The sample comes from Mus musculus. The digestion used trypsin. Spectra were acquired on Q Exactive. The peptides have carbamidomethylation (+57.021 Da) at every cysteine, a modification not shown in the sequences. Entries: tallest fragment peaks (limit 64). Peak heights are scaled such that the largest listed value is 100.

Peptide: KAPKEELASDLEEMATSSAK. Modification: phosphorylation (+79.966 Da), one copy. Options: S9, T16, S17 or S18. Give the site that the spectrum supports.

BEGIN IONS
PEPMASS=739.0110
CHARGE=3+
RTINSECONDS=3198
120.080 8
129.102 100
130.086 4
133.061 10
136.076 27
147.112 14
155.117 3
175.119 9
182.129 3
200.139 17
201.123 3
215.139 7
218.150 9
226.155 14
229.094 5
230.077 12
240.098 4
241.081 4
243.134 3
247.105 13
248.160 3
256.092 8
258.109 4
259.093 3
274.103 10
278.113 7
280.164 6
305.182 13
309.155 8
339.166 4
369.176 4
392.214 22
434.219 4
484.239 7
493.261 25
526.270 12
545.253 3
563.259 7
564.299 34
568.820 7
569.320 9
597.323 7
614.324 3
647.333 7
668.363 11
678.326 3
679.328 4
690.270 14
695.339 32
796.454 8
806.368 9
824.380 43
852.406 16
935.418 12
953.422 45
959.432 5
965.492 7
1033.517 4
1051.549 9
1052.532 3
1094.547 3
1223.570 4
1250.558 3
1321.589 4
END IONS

The site is S9: KAPKEELAS(ph)DLEEMATSSAK. Placement on S9 fits y6 at 564.299, y8 at 824.380 and y9 at 953.422; placement on T16 does not. The site that agrees with y6 at 564.299, y8 at 824.380 and y9 at 953.422 is S9 and not S17. Judged by y6 at 564.299, y8 at 824.380 and y9 at 953.422, the fit is to S9 and not to S18.

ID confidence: almost certain
Fragment ions: y1-H2O 129.102 | y1-NH3 130.086 | y1 147.112 | b2-H2O 182.129 | b2 200.139 | y2-NH3 201.123 | int. EL-CO 215.139 | y2 218.150 | int. PK 226.155 | int. EE-H2O 241.081 | int. EL 243.134 | int. EE 259.093 | b3-NH3 280.164 | y3 305.182 | y7-H2O++ 339.166 | y4 392.214 | int. PKEE 484.239 | y5 493.261 | b10-H3PO4++ 526.270 | y6 564.299 | int. PKEEL 597.323 | b12-H3PO4++ 647.333 | int. PKEELA 668.363 | y7 695.339 | b7 796.454 | y8-H2O 806.368 | y8 824.380 | y9-H2O 935.418 | y9 953.422 | b10-H3PO4 1051.549 | y12-H3PO4 1250.558 | y13-H3PO4 1321.589